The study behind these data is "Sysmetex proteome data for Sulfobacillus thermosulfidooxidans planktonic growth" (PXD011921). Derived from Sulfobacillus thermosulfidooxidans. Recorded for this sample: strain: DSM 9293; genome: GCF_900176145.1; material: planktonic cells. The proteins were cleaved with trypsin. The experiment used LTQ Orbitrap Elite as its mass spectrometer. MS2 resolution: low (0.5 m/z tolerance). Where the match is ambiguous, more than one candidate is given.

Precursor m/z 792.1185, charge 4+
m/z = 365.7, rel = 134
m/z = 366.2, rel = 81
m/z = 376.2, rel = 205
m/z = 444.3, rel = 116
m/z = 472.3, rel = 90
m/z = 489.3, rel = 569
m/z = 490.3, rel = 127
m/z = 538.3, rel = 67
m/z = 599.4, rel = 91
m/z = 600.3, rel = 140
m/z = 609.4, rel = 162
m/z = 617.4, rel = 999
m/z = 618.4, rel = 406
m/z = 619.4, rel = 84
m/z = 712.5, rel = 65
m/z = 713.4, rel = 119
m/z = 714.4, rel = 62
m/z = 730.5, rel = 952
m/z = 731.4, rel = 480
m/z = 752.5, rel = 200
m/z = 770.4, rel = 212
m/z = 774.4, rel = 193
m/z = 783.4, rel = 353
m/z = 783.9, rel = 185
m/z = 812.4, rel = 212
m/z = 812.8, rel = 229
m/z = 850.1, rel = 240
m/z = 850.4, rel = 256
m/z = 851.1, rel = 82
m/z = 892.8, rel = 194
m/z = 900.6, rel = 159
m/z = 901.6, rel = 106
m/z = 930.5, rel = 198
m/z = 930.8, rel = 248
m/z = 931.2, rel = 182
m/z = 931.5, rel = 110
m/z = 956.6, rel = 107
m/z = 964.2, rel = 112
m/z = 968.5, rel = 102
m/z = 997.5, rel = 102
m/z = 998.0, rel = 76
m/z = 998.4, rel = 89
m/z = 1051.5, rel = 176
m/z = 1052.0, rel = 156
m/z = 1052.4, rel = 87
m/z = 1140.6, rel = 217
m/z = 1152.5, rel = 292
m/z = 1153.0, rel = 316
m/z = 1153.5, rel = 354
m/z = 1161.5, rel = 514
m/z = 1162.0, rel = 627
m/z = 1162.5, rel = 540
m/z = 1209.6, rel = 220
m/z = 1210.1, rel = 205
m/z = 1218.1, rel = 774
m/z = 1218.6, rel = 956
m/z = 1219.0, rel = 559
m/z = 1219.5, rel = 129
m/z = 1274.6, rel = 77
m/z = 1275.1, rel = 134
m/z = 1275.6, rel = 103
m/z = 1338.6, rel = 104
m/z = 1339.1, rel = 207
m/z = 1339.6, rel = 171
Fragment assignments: 376.2 (y3+ +NSR) | 489.3 (y4+ +I) | 617.4 (y5+ +Q) | 730.5 (y6+ +L) | 900.6 (y8+ +GI) | 968.5 (b8+) | 1140.6 (b10+ +AT) | 1051.5 (b19++) | 1161.5 (b21++ +YG) | 1218.1 (b22++ +I) | 1274.6 (b23++ +L) | 1338.6 (b24++ +Q) | 472.3 (y4-NH3+) | 600.3 (y5-NH3+) | 713.4 (y6-NH3+) | 1152.5 (b21-H2O++) | 490.3 (y4+ 13C) | 618.4 (y5+ 13C) | 714.4 (y6-NH3+ 13C) | 731.4 (y6+ 13C) | 901.6 (y8+ 13C)
Top hit: FESNFNTQATNRN(deam)TDGSTDYGILQINSR at M+1
Match probability: 0.35
Could also be: FESN(deam)FN(deam)TQATNRNTDGSTDYGILQINSR, probability 0.10; FESNFNTQATNRN(deam)TDGSTDYGILQ(deam)INSR, probability 0.05; FESNFNTQATN(deam)RN(deam)TDGSTDYGILQINSR, probability 0.05
Measured neutral mass: 3164.445 Da (M+1 peak)